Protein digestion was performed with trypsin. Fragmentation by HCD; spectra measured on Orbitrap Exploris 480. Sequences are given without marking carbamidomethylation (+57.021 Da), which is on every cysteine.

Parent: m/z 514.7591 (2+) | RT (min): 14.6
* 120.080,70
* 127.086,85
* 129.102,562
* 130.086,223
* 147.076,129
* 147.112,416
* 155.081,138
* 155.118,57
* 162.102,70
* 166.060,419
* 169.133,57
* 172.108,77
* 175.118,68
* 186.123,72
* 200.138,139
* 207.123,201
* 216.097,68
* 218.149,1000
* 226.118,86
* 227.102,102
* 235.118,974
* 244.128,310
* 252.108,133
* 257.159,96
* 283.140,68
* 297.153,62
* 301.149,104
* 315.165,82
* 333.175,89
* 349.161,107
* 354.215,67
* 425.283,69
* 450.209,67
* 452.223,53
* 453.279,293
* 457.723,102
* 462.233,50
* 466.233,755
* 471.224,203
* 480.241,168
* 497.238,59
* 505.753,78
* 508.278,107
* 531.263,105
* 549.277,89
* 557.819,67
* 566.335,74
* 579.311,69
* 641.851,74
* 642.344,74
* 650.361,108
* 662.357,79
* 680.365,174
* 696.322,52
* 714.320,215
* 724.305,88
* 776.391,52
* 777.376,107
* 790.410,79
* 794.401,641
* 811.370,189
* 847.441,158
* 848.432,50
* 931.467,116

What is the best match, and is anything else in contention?
- PHNTVFDAK (99%)

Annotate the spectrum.
y1 at 147.112 | y2 at 218.149 | y3 at 333.175 | y4 at 480.241 | y5 at 579.311 | y6 at 680.365 | y7 at 794.401 | y8 at 931.467 | y8^2 at 466.233 | b2 at 235.118 | b3 at 349.161 | b4 at 450.209 | b5 at 549.277 | b7 at 811.370 | y1-18 at 129.102 | y1-17 at 130.086 | y2-18 at 200.138 | y3-18 at 315.165 | y4-18 at 462.233 | y7-18 at 776.391 | y7-17 at 777.376 | y8-17^2 at 457.723 | b5-18 at 531.263 | a2 at 207.123 | parent-18^2 at 505.753 | internal NT at 216.097 | internal HN at 252.108 | internal HNTV at 452.223 | imm. F at 120.080

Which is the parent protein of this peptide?
Heat shock protein hsp-1 (hsp-1, P09446), residues 63 to 71.

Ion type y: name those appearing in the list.
y1, y2, y3, y4, y5, y6, y7 and y8.

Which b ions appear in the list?
b2, b3, b4, b5 and b7.

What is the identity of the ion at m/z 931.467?
The identity of the m/z 931.467 peak is y8: the last 8 residues (HNTVFDAK), charge 1+.